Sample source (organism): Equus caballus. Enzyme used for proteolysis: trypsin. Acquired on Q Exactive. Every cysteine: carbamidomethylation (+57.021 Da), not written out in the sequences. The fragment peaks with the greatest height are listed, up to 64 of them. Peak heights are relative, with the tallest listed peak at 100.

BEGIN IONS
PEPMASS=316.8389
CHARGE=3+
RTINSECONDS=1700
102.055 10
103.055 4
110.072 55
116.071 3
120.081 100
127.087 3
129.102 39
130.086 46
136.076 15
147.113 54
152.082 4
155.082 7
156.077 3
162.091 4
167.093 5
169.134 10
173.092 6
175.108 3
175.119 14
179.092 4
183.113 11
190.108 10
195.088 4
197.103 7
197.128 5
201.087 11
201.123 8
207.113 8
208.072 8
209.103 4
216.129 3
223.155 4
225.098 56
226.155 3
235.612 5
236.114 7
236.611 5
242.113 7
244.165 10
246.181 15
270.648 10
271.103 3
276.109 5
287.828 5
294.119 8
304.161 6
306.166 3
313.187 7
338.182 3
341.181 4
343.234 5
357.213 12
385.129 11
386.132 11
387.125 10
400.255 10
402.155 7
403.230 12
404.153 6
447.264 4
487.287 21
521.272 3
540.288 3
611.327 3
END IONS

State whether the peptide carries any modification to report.
No, none to report.

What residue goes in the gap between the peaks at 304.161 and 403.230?
Taking the difference yields 99.069, in agreement with valine (V), residue mass 99.068.

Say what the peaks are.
[(175.119, "y_1 +R"), (304.161, "y_2 +E"), (403.230, "y_3 +V"), (540.288, "y_4 +H"), (270.648, "y_4^2"), (611.327, "y_5 +A"), (306.166, "y_5^2"), (287.828, "y_7^3 +HI"), (225.098, "b_2 +SH"), (338.182, "b_3 +I"), (197.103, "a_2"), (102.055, "imm(E)"), (110.072, "imm(H)")]

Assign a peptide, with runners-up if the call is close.
SHIAHVER, probability 0.99